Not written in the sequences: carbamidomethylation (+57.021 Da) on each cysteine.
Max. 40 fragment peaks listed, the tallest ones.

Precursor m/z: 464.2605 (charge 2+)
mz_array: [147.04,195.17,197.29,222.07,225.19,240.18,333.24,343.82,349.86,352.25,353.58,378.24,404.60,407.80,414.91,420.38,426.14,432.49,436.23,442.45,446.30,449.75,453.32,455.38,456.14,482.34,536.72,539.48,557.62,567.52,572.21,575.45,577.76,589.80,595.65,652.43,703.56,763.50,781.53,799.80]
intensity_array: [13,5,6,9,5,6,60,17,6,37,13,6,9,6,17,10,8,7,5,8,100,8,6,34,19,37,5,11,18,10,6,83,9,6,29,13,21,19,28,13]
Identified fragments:
147.04  y1
197.29  a2
225.19  b2
333.24  y3
352.25  y6(2+)
446.30  y4
455.38  precursor-H2O(2+)
482.34  b4
575.45  y5
595.65  b5
652.43  b6
703.56  y6
763.50  b7-H2O
781.53  b7
Assignment: [-17.0265]-QLKELGEK, probability 99%
Molecular formula: C41H70N10O14 | Monoisotopic mass: 926.5073 Da | Error: -0.9 ppm | Matched intensity: 67% | Neutral mass: 926.506 Da | Order not shown by the fragments: Q1-L2

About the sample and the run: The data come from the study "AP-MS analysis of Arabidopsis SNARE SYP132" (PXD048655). Origin (species): Arabidopsis thaliana. The sample: material: plasma membrane fraction, GFP-trap co-immunoprecipitate. The peptides result from digestion with trypsin. The mass spectrometer used was LTQ Orbitrap Elite, with CID as the fragmentation method. Fragment tolerance: 0.5 m/z.